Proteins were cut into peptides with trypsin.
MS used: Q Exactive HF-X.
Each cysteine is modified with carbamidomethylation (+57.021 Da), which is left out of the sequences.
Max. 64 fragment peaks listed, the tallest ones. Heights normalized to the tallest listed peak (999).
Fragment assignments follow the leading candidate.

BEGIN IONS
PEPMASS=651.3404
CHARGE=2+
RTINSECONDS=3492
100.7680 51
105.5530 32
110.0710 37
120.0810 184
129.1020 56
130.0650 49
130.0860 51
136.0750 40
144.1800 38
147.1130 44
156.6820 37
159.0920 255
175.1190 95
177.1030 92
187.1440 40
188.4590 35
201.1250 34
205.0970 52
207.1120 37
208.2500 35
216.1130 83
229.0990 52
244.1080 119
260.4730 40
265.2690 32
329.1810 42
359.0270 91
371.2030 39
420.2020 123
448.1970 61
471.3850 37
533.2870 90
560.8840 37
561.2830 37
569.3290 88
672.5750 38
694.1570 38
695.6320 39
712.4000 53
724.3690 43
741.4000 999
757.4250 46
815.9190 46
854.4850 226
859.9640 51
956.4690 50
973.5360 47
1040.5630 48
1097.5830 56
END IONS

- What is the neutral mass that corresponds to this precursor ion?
  1300.666 Da, the result of (m/z minus 1.00728) times 2.

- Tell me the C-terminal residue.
  Arginine, written R.

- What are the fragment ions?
  120.08 = imm F; 159.09 = imm W; 175.12 = y1; 177.10 = a2; 205.10 = b2; 244.11 = b3-H2O; 371.20 = y6(2+); 420.20 = a4; 448.20 = b4; 533.29 = a5; 561.28 = b5; 724.37 = y6-NH3; 741.40 = y6; 854.49 = y7; 1040.56 = y8; 1097.58 = y9

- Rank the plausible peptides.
  GFGWLPNIQNR 99%

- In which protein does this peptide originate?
  Methyltransferase (Rv3528c, I6YGE4, Mycobacterium tuberculosis), residues 220 to 230.